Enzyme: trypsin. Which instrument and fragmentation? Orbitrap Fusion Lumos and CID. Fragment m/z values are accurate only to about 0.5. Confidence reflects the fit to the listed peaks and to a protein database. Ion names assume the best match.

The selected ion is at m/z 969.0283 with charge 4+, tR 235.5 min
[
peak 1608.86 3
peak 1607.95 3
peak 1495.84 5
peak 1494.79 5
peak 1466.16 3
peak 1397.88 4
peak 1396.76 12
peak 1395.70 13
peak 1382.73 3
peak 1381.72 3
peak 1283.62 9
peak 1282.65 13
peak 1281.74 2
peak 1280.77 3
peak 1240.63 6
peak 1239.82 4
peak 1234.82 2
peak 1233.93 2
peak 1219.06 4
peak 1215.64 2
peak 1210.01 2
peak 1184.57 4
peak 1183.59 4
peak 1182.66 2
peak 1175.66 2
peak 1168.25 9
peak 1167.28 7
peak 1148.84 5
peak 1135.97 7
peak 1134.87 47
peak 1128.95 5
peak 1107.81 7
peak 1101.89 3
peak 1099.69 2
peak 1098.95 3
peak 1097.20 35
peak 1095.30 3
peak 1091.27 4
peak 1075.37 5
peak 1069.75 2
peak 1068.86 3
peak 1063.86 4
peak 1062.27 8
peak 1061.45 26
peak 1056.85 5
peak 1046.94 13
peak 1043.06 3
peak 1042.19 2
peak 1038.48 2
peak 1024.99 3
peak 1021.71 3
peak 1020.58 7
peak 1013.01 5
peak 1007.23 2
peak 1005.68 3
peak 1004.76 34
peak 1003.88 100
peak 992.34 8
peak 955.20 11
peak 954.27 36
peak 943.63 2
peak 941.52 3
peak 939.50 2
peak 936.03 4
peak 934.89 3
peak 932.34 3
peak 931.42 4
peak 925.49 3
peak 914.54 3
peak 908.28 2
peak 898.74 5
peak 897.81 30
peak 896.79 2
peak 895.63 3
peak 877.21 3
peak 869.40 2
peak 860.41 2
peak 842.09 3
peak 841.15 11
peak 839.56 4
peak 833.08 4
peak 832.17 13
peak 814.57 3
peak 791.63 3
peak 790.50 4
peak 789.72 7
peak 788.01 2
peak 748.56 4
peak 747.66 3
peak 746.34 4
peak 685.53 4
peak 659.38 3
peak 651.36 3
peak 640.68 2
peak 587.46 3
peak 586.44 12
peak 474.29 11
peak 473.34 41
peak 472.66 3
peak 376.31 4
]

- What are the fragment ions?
  376.31 = y(1)+, 473.34 = y(2)+, 586.44 = y(3)+, 685.53 = y(4)+, 814.57 = y(5)+, 943.63 = y(6)+, 1097.20 = y(17)++, 1494.79 = b(13)+, 841.15 = b(15)++, 897.81 = b(16)++, 954.27 = b(17)++, 1003.88 = b(18)++, 1061.45 = b(19)++, 1167.28 = b(21)++, 1282.65 = y(9)-NH3+, 1175.66 = b(9)-NH3+, 832.17 = b(15)-H2O++, 1395.70 = a(12)+, 474.29 = y(2)+ iso1, 587.46 = y(3)+ iso1, 1283.62 = y(9)-NH3+ iso1, 1495.84 = b(13)+ iso1

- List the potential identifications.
  (tmt)-GMPLLHSVQSSGASVLIVDPDLQENLEEVLPK(tmt)
Confidence: 99%
Alternatives: nothing close